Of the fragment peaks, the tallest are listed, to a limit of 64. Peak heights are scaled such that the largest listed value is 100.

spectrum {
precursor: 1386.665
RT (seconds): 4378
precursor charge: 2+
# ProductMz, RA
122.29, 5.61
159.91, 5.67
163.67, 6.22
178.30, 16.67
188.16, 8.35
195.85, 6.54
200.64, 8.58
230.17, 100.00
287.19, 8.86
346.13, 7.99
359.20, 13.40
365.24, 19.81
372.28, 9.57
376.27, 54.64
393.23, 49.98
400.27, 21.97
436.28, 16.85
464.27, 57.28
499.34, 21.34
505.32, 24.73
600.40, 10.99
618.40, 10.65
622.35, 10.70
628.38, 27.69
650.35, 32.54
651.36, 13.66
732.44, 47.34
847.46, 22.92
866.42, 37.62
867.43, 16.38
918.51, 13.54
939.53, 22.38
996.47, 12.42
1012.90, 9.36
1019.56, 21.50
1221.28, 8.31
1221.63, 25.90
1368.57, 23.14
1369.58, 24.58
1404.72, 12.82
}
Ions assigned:
230.17 → cleaved tag
346.13 → int TDE
365.24 → a1
376.27 → y1
393.23 → b1
436.28 → a2
464.27 → b2
505.32 → y2
600.40 → y3-H2O
618.40 → y3
622.35 → a3
650.35 → b3
732.44 → y4
847.46 → y5
866.42 → b5
918.51 → y6
1019.56 → y7
1368.57 → b9
1369.58 → b9 iso1
Likeliest peptide: (+229.16)-YAWTDEEEDANSLTADNLEK(+229.16), high
Mods: a TMT 6/10/11-plex tag on the N-terminus and a TMT 6/10/11-plex tag on K20; Theoretical neutral mass: 2771.3179 Da; Bond coverage: 12 of 19; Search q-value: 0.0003; Taxon: Mus musculus; Observed mass: 2771.315 Da

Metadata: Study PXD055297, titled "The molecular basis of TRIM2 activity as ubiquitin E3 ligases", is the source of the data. Species in the dataset: Homo sapiens and Mus musculus. The protease used was trypsin. Peptide fragmentation: HCD.